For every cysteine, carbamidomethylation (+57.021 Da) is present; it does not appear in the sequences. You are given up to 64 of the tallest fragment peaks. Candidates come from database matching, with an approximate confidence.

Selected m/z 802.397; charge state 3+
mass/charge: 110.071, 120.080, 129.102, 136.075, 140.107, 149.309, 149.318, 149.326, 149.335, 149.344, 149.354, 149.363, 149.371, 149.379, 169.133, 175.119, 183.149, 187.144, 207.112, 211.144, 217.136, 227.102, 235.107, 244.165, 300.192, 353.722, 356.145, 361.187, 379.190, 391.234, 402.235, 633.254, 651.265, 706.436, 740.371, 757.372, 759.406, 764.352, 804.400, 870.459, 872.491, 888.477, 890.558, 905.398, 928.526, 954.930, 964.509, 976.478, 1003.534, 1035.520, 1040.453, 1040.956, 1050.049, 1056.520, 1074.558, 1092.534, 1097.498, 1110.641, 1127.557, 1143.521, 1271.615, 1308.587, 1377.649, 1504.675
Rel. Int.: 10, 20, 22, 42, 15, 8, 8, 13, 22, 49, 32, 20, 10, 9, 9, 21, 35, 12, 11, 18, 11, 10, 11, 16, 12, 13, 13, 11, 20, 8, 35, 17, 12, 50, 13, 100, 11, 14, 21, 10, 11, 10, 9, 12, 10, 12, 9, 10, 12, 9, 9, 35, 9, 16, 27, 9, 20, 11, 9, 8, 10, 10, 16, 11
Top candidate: IKN[Deamidated]GMTLLMMGSADALPEEPSAK
Probability: 80%
Alternatives: something unlisted (20%)
Precursor neutral mass: 2404.169 Da
Peak assignments: 757.372 = y7, 402.235 = y4, 129.102 = y1-H2O, 379.190 = y7^2+, 1056.520 = y10, 356.145 = int(PEE), 1003.534 = b9, 872.491 = b8, 759.406 = b7, 870.459 = y8, 1271.615 = y13, 1127.557 = y11

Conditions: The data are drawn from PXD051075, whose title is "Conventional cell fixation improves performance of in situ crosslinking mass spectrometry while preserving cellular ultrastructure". Organisms in this study: Escherichia coli and Homo sapiens. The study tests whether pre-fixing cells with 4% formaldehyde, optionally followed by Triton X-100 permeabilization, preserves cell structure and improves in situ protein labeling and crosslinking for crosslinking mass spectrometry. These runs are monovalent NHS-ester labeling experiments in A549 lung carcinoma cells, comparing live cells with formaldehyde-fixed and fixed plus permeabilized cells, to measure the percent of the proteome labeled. Sample conditions: strain: A549; material: cells; treatment: no fixation; dose: 1 mM labeling reagent; time: 30 min labeling; medium: Ham's F-12K with 10% FBS. The sample was digested using trypsin. The instrument in this experiment was Orbitrap Eclipse; ions were fragmented by HCD.